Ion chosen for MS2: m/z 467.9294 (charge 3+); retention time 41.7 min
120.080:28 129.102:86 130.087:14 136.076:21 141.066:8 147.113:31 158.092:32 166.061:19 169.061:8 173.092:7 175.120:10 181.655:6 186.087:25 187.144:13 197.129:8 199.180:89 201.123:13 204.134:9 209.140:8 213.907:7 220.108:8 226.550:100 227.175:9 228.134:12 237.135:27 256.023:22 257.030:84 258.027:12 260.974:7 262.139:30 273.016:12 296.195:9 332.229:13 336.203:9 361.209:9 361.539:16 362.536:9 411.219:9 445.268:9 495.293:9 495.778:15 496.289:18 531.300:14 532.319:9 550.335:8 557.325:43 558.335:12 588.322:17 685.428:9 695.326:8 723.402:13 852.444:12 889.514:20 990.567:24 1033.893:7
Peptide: VHVTLEDLYKGK
Estimated probability: 0.99
PTMs: none | Calculated monoisotopic mass: 1400.7664 Da | Share of listed intensity explained: 25% | Bond coverage: 8 of 11 | Observed mass: 1400.766 Da | Order not fixed by the main ion series: V1-H2, T4-L5, D7-L8
Peak annotations:
120.080 28 unknown
129.102 86 y1-H2O+
130.087 14 y1-NH3+
136.076 21 imm(Y)
141.066 8 unknown
147.113 31 y1+
158.092 32 unknown
166.061 19 unknown
169.061 8 unknown
173.092 7 unknown
175.120 10 unknown
181.655 6 unknown
186.087 25 unknown
187.144 13 unknown
197.129 8 unknown
199.180 89 unknown
201.123 13 unknown
204.134 9 y2+
209.140 8 a2+
213.907 7 unknown
220.108 8 unknown
226.550 100 unknown
227.175 9 unknown
228.134 12 unknown
237.135 27 b2+
256.023 22 unknown
257.030 84 unknown
258.027 12 unknown
260.974 7 unknown
262.139 30 unknown
273.016 12 unknown
296.195 9 unknown
332.229 13 y3+
336.203 9 b3+
361.209 9 unknown
361.539 16 unknown
362.536 9 unknown
411.219 9 unknown
445.268 9 unknown
495.293 9 y4+
495.778 15 unknown
496.289 18 unknown
531.300 14 unknown
532.319 9 b5-H2O+
550.335 8 b5+
557.325 43 unknown
558.335 12 unknown
588.322 17 unknown
685.428 9 unknown
695.326 8 unknown
723.402 13 y6+
852.444 12 y7+
889.514 20 unknown
990.567 24 unknown
1033.893 7 unknown
Another precursor seems to contribute: LINATGFKPVVDK, 3+, precursor 467.94. Ions: 227.175 b2+, 262.139 y2+, 361.209 y3+, 685.428 y6+, 889.514 y8+, 990.567 y9+

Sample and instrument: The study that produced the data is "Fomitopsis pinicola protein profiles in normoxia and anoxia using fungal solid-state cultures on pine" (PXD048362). This one is from Fomitopsis pinicola. The proteins were cleaved with trypsin. Tandem mass spectra were obtained on Orbitrap Exploris 480.